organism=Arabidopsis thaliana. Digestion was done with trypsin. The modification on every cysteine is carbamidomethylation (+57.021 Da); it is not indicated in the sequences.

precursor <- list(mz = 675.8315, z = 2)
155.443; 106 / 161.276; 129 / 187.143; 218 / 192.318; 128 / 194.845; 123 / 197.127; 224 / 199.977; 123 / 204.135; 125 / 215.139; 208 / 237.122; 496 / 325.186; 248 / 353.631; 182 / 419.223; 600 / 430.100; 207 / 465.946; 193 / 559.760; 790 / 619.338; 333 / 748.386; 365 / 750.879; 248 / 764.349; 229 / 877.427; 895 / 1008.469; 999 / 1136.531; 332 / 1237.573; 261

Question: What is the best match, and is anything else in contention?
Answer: ITQMEESISQGK
Confidence: secure

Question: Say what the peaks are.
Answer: {"y2": 204.135, "y4": 419.223, "y6": 619.338, "y7": 748.386, "y8": 877.427, "y9": 1008.469, "y10": 1136.531, "y11": 1237.573, "b2": 215.139, "y10-H2O(2+)": 559.760, "b2-H2O": 197.127, "b3-H2O": 325.186, "a2": 187.143}